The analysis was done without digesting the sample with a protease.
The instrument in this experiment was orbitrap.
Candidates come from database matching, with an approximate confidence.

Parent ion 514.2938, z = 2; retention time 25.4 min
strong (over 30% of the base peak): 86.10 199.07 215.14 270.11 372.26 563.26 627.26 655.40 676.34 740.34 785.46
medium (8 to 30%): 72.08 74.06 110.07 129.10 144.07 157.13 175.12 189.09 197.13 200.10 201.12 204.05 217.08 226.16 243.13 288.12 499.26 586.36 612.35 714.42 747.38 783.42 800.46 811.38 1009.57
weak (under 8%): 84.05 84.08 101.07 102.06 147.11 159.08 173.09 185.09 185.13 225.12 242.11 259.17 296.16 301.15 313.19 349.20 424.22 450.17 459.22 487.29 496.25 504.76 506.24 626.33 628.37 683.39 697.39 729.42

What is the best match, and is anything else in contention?
EIAQVDPKK
Assignment confidence: confident

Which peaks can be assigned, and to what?
147.11,y1
372.26,y3
487.29,y4
586.36,y5
714.42,y6
785.46,y7
243.13,b2
129.10,y1-H2O
697.39,y6-NH3
349.20,y6-NH3²⁺
225.12,b2-H2O
296.16,b3-H2O
424.22,b4-H2O
102.06,a1
215.14,a2
313.19,internal IAQ
72.08,imm V
84.05,imm E-H2O
84.08,imm K-NH3
86.10,imm L/I
101.07,imm Q

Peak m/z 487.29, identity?
The peak at m/z 487.29 is assigned to y4, which represents the last 4 residues (DPKK), charge 1+.